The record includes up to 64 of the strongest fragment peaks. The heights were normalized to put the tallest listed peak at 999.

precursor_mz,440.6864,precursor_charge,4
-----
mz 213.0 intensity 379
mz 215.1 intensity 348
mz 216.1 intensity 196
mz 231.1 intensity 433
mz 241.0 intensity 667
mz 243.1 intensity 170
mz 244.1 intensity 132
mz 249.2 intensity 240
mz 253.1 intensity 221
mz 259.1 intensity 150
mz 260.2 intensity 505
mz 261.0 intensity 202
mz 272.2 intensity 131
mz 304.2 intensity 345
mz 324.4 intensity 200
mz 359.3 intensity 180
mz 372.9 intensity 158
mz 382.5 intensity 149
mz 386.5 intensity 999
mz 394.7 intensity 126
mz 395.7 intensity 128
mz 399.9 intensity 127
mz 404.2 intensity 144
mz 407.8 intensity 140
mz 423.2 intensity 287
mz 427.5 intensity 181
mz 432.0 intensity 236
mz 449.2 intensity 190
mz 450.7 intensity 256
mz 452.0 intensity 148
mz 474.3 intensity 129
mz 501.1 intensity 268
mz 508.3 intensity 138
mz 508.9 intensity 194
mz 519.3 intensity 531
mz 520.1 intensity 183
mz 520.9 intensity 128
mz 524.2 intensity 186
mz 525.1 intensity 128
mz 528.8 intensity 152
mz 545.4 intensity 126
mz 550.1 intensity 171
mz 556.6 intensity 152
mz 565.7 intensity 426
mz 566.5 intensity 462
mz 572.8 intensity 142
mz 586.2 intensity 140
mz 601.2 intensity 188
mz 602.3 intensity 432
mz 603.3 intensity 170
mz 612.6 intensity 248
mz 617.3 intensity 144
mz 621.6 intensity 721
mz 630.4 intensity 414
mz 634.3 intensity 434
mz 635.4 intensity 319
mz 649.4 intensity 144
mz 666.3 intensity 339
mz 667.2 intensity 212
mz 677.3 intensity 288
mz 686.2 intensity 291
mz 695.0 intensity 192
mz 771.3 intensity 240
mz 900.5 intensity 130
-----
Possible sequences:
- IEEEEDDEHDSKER [0.99]
PTMs: none
Monoisotopic mass: 1758.7180 Da
Matched intensity: 32%
Backbone bonds with an ion: 10 of 13
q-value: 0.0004
Observed mass: 1758.716 Da
Residues the ladder does not order: I1-E2, S11-K12, E13-R14
Labelled peaks: 304.2 y(2), 519.3 y(4), 260.2 y(4)++, 634.3 y(5), 771.3 y(6), 900.5 y(7), 450.7 y(7)++, 508.3 y(8)++, 565.7 y(9)++, 630.4 y(10)++, 695.0 y(11)++, 243.1 b(2), 621.6 b(10)++, 617.3 y(5)-NH3, 215.1 a(2), 520.1 y(4) isotope

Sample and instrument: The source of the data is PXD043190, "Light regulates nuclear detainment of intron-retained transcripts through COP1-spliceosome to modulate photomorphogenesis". In terms of species, the sample is from Arabidopsis thaliana. Proteolytic enzyme: trypsin. Fragmentation by HCD; spectra measured on Orbitrap Fusion. The fragment scans are low resolution (about ±0.5 m/z).